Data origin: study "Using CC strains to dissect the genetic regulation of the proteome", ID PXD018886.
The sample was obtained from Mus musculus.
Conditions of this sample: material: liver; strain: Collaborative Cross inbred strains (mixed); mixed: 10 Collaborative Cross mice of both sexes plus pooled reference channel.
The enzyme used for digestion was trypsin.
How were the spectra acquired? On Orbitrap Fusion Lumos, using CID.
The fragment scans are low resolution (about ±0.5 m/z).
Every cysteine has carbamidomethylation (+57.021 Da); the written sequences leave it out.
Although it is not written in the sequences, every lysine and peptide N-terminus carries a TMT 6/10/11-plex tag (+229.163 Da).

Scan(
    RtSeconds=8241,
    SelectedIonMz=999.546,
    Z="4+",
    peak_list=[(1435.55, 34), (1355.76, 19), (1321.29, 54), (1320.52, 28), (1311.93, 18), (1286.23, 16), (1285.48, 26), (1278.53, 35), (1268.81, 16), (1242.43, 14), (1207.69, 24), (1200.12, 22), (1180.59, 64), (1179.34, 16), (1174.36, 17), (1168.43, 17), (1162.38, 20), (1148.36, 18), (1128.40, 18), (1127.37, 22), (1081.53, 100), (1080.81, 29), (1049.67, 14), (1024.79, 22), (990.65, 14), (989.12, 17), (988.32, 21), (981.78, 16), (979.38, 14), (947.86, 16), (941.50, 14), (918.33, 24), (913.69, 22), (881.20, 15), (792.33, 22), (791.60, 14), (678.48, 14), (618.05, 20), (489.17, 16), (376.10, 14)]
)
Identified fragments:
ion	m/z
y(1)	376.10
y(2)	489.17
y(3)	618.05
y(10)++	678.48
b(14)++	791.60
b(19)++	1024.79
b(20)++	1080.81
y(18)++	1081.53
y(8)	1127.37
y(8) M+1	1128.40
b(22)++	1180.59
b(24)++	1285.48
b(25)++	1320.52
y(10)	1355.76
Plausible peptides: {"EAVRPSAVGEGQGDPPGDVLPTPLAPMPLAEVELK": "90%"}
Chemical formula: C172[13C]8H294N42[15N]2O55S
Monoisotopic mass: 3994.1491 Da
Intensity explained: 43%